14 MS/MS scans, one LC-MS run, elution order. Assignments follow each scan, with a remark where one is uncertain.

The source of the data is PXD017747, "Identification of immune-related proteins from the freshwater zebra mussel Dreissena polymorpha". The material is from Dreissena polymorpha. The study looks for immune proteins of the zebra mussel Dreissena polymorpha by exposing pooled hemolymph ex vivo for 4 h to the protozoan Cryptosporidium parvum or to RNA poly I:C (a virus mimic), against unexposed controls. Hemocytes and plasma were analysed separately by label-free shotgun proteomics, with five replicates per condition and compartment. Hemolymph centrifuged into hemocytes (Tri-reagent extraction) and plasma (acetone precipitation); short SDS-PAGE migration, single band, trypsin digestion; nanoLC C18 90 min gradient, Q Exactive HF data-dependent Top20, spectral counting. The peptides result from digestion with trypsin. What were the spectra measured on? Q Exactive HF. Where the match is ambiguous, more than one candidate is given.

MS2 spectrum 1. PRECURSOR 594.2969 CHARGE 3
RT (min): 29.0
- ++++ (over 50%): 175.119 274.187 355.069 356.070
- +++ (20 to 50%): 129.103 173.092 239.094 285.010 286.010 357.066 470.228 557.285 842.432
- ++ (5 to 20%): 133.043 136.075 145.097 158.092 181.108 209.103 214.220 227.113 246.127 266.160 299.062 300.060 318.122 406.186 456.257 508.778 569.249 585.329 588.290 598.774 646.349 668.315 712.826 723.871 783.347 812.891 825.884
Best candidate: ISRVEAADRDVYAC(+57.02)R
Reliability: medium
Other candidates: -
Ion assignments:
y1: 175.119
y7++: 470.228
b10++: 557.285
b8: 842.432
y6: 783.347
y4: 569.249
immonium Y: 136.075
y5: 668.315
y14-NH3++: 825.884
y1-NH3: 158.092
y12++: 712.826
prec-H2O+++: 588.290
y2-NH3: 318.122
y3: 406.186
y10++: 598.774
int(RVEA): 456.257
b5: 585.329
immonium C(cam): 133.043
b13++: 723.871

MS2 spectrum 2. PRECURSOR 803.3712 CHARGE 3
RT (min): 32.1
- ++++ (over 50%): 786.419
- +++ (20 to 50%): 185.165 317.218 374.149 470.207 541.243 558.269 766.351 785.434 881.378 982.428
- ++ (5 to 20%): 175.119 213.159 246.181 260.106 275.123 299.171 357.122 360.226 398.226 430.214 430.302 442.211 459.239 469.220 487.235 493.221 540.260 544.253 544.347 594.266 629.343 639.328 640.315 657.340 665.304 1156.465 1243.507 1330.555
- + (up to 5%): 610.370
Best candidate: VIFIHHTETSSC(+71.04)TDTATC(+57.02)SAR
Reliability: fairly high
Other candidates: -
Ion assignments:
a2: 185.165
y7: 766.351
y8: 881.378
y9: 982.428
y6: 665.304
y5: 594.266
b2: 213.159
y10: 1156.465
y4: 493.221
b3: 360.226
y1: 175.119
y11: 1243.507
y12: 1330.555
b5: 610.370

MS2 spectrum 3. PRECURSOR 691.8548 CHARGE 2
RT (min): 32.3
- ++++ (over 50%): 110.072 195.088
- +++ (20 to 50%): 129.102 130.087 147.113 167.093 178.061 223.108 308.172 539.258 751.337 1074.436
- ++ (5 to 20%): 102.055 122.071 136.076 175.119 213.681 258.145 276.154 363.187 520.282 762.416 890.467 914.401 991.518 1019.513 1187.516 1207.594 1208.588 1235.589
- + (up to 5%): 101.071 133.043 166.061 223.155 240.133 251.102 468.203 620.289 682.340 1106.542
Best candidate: SYIRLEQESEK with an M+1 precursor
Reliability: high
Other candidates: -
Ion assignments:
y1-H2O: 129.102
y1: 147.113
y1-NH3: 130.087
a2: 223.108
immonium Y: 136.076
y2-H2O: 258.145
b10: 1235.589
b8: 1019.513
y3: 363.187
a10 13C: 1208.588
b6: 762.416
b4: 520.282
a10: 1207.594
a8: 991.518
y2: 276.154
b7: 890.467
immonium E: 102.055
b9: 1106.542
b2: 251.102
prec-H2O++: 682.340
y5: 620.289
immonium Q: 101.071

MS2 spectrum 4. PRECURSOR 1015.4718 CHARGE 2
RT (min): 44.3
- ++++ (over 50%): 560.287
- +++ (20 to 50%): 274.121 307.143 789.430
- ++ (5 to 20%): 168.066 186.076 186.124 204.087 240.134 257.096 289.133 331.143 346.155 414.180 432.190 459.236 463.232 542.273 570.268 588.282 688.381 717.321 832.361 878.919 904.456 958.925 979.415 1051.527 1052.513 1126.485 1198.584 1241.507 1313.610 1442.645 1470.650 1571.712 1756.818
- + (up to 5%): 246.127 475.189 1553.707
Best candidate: LC(+57.02)GKEEDFFDTKPGVC(+57.02)K
Reliability: medium
Other candidates: -
Ion assignments:
y5: 560.287
y7: 789.430
y2: 307.143
b2: 274.121
y13: 1571.712
y10: 1198.584
y8: 904.456
y12: 1442.645
int(C(+57.02)GK): 346.155
int(GK): 186.124
b5: 588.282
b10: 1241.507
b7: 832.361
b6: 717.321
y9: 1051.527
y11: 1313.610
y6: 688.381
b12: 1470.650
int(PGVC(+57.02)): 414.180
b5-H2O: 570.268
y16++: 958.925
b8: 979.415
b4: 459.236
y15: 1756.818
y15++: 878.919
b3: 331.143
y4: 463.232
b9: 1126.485
y2-H2O: 289.133
a2: 246.127
y13-H2O: 1553.707

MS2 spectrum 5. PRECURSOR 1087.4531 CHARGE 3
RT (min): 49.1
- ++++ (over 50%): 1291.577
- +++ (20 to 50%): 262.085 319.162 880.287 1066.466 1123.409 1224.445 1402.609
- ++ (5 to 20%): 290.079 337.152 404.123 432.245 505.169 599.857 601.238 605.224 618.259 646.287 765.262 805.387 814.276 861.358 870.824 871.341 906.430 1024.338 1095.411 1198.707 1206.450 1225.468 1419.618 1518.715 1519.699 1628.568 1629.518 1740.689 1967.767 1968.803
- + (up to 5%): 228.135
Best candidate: C(+57.02)RC(+57.02)QC(+57.02)DGSVTC(+57.02)ENIVQPQC(+57.02)TNC(+57.02)VIDGK with an M+2 precursor
Reliability: medium
Other candidates: C(+57.02)RC(+57.02)QC(+57.02)DGSVTC(+57.02)EN(+0.98)IVQPQC(+57.02)TNC(+57.02)VIDGK with an M+1 precursor [very low]
The 1 Da shift has two readings: isotope or deamidation.
Ion assignments (best match):
y11: 1291.577
b9: 1123.409
y3: 319.162
y12-NH3: 1402.609
int(TC(+57.02)): 262.085
b10: 1224.445
b6: 880.287
y9: 1066.466
y11++: 646.287
int(QC(+57.02)D): 404.123
b14++: 870.824
a9: 1095.411
y13: 1518.715
int(TC(+57.02)EN): 505.169
b8: 1024.338
y12: 1419.618
b16: 1967.767
b13++: 814.276
b4: 605.224
b5: 765.262
y8: 906.430
y4: 432.245
b14: 1740.689
b10-H2O: 1206.450
int(C(+57.02)E): 290.079
int(PQC(+57.02)TN): 601.238
y7: 805.387
int(NI): 228.135

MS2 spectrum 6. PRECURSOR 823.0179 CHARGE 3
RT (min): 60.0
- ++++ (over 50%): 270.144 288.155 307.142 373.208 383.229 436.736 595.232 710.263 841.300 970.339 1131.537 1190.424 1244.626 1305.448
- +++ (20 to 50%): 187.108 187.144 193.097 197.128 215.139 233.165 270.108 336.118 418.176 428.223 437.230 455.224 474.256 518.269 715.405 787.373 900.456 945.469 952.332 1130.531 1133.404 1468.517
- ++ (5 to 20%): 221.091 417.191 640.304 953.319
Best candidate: VPGN(+0.98)GKGQFLYDGYEMDC(+57.02)QC(+57.02)K
Reliability: low
Other candidates: -
Ion assignments:
y4: 595.232
y6: 841.300
y9: 1190.424
y5: 710.263
y7: 970.339
y10: 1305.448
y2: 307.142
y11: 1468.517
y3-NH3: 418.176
b2: 197.128
int(PGN(+0.98)): 270.108
int(GY-CO): 193.097
int(YDG): 336.118
y8: 1133.404
y7-H2O: 952.332
int(PGN(+0.98)GK): 455.224
y7-NH3: 953.319
y3-H2O: 417.191
int(GY): 221.091

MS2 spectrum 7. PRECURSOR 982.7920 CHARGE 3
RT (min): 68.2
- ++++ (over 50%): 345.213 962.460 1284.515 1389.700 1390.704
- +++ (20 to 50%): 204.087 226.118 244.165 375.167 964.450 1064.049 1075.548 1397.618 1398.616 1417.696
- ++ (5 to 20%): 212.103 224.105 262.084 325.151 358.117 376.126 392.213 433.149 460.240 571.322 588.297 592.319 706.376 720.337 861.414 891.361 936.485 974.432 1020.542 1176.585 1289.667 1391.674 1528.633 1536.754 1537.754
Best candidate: VTYTC(+57.02)EHTYELMGPSTITC(+57.02)IQDPTK with an M+1 precursor
Reliability: fairly high
Other candidates: -
Ion assignments:
y8: 962.460
b10: 1284.515
y3: 345.213
b11 13C: 1398.616
y9: 1075.548
y13: 1417.696
b11: 1397.618
int(ITC(+57.02)): 375.167
y7: 861.414
y5: 588.297
b12: 1528.633
y10: 1176.585
b7: 891.361
y4: 460.240

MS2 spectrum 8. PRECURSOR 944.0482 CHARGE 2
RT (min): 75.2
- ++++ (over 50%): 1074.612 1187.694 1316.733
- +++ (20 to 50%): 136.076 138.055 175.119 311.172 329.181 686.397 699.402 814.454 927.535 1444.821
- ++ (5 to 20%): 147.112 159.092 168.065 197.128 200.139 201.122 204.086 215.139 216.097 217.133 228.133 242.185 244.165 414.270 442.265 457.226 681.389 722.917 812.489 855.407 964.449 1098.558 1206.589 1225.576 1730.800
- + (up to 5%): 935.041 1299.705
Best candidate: LTNLKELFLQNNALVR with an M+1 precursor
Reliability: high
Other candidates: -
Ion assignments:
y11: 1316.733
y9: 1074.612
y10: 1187.694
b3: 329.181
y12: 1444.821
y8: 927.535
y7: 814.454
b3-H2O: 311.172
y1: 175.119
y6: 686.397
b6: 699.402
a4: 414.270
b4: 442.265
int(NL-CO): 200.139
y12++: 722.917
b2-H2O: 197.128
b2: 215.139
int(TN): 216.097
int(NL): 228.133
b6-H2O: 681.389
int(LK): 242.185
b7: 812.489
y11-NH3: 1299.705
prec-NH3++: 935.041

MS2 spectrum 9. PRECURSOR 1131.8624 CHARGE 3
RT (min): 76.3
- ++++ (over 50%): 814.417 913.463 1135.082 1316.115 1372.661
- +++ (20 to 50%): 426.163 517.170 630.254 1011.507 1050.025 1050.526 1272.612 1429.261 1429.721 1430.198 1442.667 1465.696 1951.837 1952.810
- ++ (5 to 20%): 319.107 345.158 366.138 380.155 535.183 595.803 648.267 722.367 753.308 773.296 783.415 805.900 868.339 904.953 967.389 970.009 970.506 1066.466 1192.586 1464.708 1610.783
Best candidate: ESSC(+57.02)ALLSC(+57.02)DGIC(+57.02)LPTPSGPVC(+57.02)EEQVITRR with an M+2 precursor
Reliability: fairly high
Other candidates: -
Ion assignments:
y23++: 1316.115
y14++: 814.417
y16++: 913.463
y20++: 1135.082
y24++: 1372.661
y18++ 13C: 1050.526
y22++: 1272.612
b6-H2O: 630.254
b5-H2O: 517.170
y18++: 1050.025
y17++ 13C: 970.506
y26++: 1464.708
y21++: 1192.586
y12++: 722.367
int(SC(+57.02)A): 319.107
y17++: 970.009
y9++: 595.803
int(C(+57.02)AL): 345.158
b5: 535.183
b6: 648.267
y14-NH3: 1610.783
y16-NH3++: 904.953
y14-NH3++: 805.900

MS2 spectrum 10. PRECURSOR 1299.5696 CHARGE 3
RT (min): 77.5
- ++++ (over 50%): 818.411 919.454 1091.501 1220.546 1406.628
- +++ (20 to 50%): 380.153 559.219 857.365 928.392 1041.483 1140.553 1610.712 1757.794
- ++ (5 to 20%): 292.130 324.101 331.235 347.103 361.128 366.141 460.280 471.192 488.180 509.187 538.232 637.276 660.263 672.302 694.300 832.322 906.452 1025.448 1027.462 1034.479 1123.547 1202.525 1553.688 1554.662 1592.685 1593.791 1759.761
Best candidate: FSC(+57.02)NKGYALVGSDTQYC(+57.02)GEFGFWEGDTPTC(+57.02)EAIK with an M+2 precursor
Reliability: high
Other candidates: -
Ion assignments:
y10: 1091.501
y7: 818.411
y8: 919.454
y12: 1406.628
y11: 1220.546
b10: 1140.553
y14: 1610.712
b8: 928.392
y15: 1757.794
b9: 1041.483
b7: 857.365
int(PTC(+57.02)EA): 559.219
int(C(+57.02)GE): 347.103
b6: 694.300
int(WEGD): 488.180
int(PTC(+57.02)EAI): 672.302
int(QY): 292.130
y11-H2O: 1202.525
int(YC(+57.02)): 324.101
y4: 460.280
y13: 1553.688
b5: 637.276
y3: 331.235
y9: 1034.479
y14-H2O: 1592.685
b4: 509.187

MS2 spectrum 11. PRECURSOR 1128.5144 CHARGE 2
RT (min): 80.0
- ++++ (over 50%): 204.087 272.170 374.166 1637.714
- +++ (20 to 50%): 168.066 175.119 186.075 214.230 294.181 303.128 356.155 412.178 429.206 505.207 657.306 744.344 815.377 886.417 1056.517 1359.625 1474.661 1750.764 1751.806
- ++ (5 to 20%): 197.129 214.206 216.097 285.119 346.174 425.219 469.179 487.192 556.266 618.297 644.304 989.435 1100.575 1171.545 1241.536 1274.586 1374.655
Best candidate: SSQAMIYDSTDGLAASTMMFK with an M+1 precursor
Reliability: high
Other candidates: -
Ion assignments:
b4: 374.166
y15: 1637.714
b5: 505.207
y10: 1056.517
y8: 886.417
y6: 744.344
y7: 815.377
y14: 1474.661
y13: 1359.625
y5: 657.306
b3: 303.128
y2: 294.181
b4-H2O: 356.155
y3: 425.219
b3-H2O: 285.119
int(SQ): 216.097
a4: 346.174
b5-H2O: 487.192
b6: 618.297
y11: 1171.545
y4: 556.266

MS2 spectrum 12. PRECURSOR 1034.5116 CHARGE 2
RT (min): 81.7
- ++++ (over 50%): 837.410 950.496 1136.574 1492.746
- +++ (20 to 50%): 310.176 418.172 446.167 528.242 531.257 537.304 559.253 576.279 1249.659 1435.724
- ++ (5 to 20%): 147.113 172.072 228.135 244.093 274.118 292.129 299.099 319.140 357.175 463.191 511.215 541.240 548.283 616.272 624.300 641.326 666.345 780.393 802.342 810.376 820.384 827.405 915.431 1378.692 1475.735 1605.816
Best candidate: SGFGNLGGELWLGNENIYK
Reliability: medium
Other candidates: -
Ion assignments:
y7: 837.410
y13: 1492.746
y8: 950.496
y9: 1136.574
b5-NH3: 446.167
y2: 310.176
y10: 1249.659
b6-NH3: 559.253
y12: 1435.724
y4: 537.304
b6: 576.279
y5: 666.345
y1: 147.113
y14: 1605.816
b9-NH3: 802.342
int(FGN): 319.140
b7-NH3: 616.272
y6: 780.393
b3: 292.129
b5: 463.191
int(NE): 244.093
int(ENI): 357.175
int(GN): 172.072
y11: 1378.692
int(NL): 228.135
y7-NH3: 820.384
b3-H2O: 274.118
a6: 548.283

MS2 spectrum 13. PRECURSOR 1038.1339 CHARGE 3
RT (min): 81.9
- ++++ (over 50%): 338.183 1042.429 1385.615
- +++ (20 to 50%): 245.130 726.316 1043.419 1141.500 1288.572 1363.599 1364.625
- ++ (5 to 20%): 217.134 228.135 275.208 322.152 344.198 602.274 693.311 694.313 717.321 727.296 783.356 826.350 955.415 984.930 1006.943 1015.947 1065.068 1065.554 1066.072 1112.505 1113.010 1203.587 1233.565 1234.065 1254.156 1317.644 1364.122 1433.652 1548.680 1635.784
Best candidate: TM(+15.99)HGGFLEGPISEGIYPFVSEVNC(+57.02)DYR + a sodium ion in place of a proton (+21.982 Da) (site open)
Reliability: low
Other candidates: -
Ion assignments:
y11: 1385.615
y2: 338.183
y8: 1042.429
y24++ 13C: 1364.625
b14++: 726.316
y9: 1141.500
int(PF): 245.130
y10: 1288.572
y19++ 13C: 1113.010
y12: 1548.680
y24++: 1364.122
int(PF-CO): 217.134
y6: 826.350
y19++: 1112.505
y21++ 13C: 1234.065
y11++: 693.311
y21++: 1233.565
b3-CH4SO: 322.152
int(PFV): 344.198

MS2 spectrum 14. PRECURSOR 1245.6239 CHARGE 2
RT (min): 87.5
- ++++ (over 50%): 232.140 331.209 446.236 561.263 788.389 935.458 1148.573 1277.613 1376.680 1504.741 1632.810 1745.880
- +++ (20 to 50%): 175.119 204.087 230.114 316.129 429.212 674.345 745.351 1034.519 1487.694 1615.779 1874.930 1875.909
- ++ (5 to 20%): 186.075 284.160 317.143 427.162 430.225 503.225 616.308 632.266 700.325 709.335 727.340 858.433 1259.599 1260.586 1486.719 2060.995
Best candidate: ISTQWELQQVENVFNIDDVGR
Reliability: medium
Other candidates: -
Ion assignments:
y8: 935.458
y3: 331.209
y11: 1277.613
y12: 1376.680
y7: 788.389
y5: 561.263
y13: 1504.741
y15: 1745.880
y4: 446.236
y10: 1148.573
y14: 1632.810
y2: 232.140
y14-NH3: 1615.779
y9: 1034.519
b6: 745.351
y16: 1874.930
y1: 175.119
int(TQ): 230.114
y6: 674.345
int(WE): 316.129
y4-NH3: 429.212
b7: 858.433
b6-H2O: 727.340
b5: 616.308
y11-H2O: 1259.599
y11-NH3: 1260.586
b4: 430.225
y13-H2O: 1486.719
y17: 2060.995
int(STQ): 317.143
b3-H2O: 284.160
int(STQW): 503.225